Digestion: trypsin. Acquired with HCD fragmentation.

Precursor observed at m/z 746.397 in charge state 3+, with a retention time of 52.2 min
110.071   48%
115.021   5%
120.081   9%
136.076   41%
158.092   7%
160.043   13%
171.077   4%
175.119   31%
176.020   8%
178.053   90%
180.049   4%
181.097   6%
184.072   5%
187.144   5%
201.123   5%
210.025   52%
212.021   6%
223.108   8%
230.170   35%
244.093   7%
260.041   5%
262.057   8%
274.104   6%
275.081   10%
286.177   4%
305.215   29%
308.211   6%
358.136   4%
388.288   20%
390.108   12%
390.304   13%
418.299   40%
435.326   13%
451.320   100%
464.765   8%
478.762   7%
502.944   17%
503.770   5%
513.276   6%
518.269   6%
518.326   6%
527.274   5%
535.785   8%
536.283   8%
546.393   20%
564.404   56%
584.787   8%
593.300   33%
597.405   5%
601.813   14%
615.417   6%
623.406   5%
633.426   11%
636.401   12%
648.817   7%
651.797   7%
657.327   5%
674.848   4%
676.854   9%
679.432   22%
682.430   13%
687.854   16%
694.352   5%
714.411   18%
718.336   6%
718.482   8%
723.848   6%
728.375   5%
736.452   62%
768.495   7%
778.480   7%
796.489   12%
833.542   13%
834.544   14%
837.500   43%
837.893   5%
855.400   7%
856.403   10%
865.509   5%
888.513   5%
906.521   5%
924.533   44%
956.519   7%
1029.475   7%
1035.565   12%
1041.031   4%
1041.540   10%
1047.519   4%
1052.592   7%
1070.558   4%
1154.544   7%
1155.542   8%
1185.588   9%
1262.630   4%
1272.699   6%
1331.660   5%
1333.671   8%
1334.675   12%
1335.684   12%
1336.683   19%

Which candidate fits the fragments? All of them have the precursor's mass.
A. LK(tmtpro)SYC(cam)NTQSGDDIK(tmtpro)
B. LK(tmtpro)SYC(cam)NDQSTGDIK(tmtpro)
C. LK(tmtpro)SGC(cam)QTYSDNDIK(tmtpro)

LK(tmtpro)SYC(cam)NDQSTGDIK(tmtpro), candidate B. Matched b and y ions stand at 10 for A, 17 for B and 6 for C.

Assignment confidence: secure, 99%
Interpreted peaks:
imm Y	136.076
internal-TGD	274.104
whole tag	305.215
b3-18^2+	308.211
internal-NDQ	358.136
internal-C(cam)ND	390.108
y1	451.320
b5^2+	478.762
b6-17^2+	527.274
b6^2+	535.785
b6^2+ isotope	536.283
b2	546.393
y2	564.404
b7-17^2+	584.787
b7^2+	593.300
b3-18	615.417
b3	633.426
b8-17^2+	648.817
b8^2+	657.327
y3	679.432
y4	736.452
a4	768.495
b4-18	778.480
b4	796.489
y5	837.500
y6-18	906.521
y6	924.533
b5	956.519
y7-17	1035.565
y7	1052.592
b6	1070.558
b7	1185.588